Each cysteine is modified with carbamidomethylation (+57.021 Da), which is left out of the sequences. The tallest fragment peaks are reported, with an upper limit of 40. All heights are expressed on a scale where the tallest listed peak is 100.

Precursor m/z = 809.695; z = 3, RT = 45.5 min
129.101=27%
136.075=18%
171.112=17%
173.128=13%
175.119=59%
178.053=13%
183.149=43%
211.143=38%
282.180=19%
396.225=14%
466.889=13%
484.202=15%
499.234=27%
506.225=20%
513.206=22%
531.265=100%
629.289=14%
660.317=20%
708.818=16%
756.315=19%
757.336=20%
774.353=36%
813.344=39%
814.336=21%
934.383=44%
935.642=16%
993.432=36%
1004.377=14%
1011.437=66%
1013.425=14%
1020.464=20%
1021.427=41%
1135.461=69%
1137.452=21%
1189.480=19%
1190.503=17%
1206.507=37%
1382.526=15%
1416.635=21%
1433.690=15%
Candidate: LPCQPCGPTPLANSCNEPCVR
ID confidence: confident
Monoisotopic mass: 2426.0599 Da; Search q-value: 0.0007; Precursor neutral mass: 2426.063 Da; Order taken from the database: L1-P2, C3-Q4, P5-C6, P8-T9, P10-L11, P18-V20
Peaks accounted for: 531.265 (y4) | 1135.461 (y9) | 1011.437 (b9) | 175.119 (y1) | 934.383 (y7) | 183.149 (a2) | 1021.427 (y8) | 813.344 (b7) | 211.143 (b2) | 1206.507 (y10) | 774.353 (y6) | 993.432 (b9-H2O) | 499.234 (b4) | 1416.635 (y12) | 660.317 (y5) | 757.336 (y6-NH3) | 1189.480 (y10-NH3) | 282.180 (int. PLA) | 756.315 (b6) | 708.818 (y12²⁺) | 396.225 (int. PLAN) | 1004.377 (y8-NH3)

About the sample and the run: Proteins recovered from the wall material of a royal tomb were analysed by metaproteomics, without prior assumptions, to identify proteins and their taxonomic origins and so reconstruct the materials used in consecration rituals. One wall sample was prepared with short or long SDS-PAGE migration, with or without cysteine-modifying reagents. Sample details: material: tomb wall material. Cleavage enzyme: trypsin. Tandem mass spectra were obtained on Orbitrap Exploris 480.